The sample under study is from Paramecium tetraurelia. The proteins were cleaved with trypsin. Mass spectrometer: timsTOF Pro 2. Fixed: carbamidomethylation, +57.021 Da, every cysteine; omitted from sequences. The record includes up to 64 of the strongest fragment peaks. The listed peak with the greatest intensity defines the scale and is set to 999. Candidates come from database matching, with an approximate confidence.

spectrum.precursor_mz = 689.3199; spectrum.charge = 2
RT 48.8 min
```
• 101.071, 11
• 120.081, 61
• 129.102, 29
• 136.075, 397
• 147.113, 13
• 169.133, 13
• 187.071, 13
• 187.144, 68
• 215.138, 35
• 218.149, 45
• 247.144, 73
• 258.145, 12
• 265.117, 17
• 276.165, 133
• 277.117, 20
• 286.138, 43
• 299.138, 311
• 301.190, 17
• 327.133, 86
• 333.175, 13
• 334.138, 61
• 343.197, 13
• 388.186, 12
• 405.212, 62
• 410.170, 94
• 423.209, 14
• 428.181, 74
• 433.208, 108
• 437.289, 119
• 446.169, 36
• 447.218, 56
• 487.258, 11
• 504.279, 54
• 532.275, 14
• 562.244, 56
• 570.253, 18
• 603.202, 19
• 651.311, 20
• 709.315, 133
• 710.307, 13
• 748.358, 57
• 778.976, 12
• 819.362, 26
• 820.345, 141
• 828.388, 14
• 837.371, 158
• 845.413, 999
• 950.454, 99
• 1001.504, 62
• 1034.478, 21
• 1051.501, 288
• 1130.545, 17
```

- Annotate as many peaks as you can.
  147.113,y1 +K
218.149,y2 +A
333.175,y3 +D
447.218,y4 +N
562.244,y5 +D
709.315,y6 +F
837.371,y7 +Q
950.454,y8 +I
1051.501,y9 +T
327.133,b2 +YY
428.181,b3 +T
129.102,y1-18
819.362,y7-18
820.345,y7-17
1034.478,y9-17
410.170,b3-18
651.311,b5-18
299.138,a2
187.071,internal DA
187.144,internal TI-28
215.138,internal TI
265.117,internal YT
343.197,internal TIQ
101.071,imm(Q)
120.081,imm(F)
136.075,imm(Y)

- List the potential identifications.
  YYTIQFDNDAK (prob. 99%)
Probable second peptide in the scan: VFEGVPPPYDTR, 2+, precursor 688.85. Ions: b2 247.144, y2 276.165, b4 433.208, b5 532.275, y6 748.358, y7 845.413, y9 1001.504, y10 1130.545